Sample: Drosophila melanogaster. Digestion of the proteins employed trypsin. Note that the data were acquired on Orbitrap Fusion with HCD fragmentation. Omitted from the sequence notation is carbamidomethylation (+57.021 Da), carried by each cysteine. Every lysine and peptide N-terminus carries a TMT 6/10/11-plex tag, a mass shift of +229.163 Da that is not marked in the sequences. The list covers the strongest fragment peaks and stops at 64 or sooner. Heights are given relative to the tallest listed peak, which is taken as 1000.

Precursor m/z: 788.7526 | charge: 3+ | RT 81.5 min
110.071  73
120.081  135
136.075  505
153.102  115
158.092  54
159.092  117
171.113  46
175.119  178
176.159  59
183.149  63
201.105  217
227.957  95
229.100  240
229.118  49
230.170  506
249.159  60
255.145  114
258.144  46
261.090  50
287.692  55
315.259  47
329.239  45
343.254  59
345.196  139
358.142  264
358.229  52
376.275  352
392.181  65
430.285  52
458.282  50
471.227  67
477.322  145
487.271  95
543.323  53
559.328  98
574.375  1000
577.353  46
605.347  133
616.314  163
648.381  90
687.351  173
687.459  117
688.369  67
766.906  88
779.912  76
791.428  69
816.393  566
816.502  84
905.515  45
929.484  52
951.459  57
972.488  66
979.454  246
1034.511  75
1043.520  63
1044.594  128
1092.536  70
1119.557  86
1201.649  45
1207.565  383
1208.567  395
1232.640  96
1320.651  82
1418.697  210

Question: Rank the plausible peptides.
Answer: {"QEEAEYIDLPMELPTK": "99%"}

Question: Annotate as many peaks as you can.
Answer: 376.275 y(1), 477.322 y(2), 574.375 y(3), 287.692 y(3)²⁺, 687.459 y(4), 816.502 y(5), 1044.594 y(7), 358.229 b(1), 487.271 b(2), 616.314 b(3), 687.351 b(4), 816.393 b(5), 979.454 b(6), 1092.536 b(7), 1207.565 b(8), 1320.651 b(9), 951.459 a(6), 201.105 internal PM-CO, 229.100 internal PM, 229.118 internal ID, 261.090 internal ME, 358.142 internal PME, 392.181 internal YID, 471.227 internal LPME, 136.075 Y immonium, 230.170 intact tag, 1208.567 b(8) 13C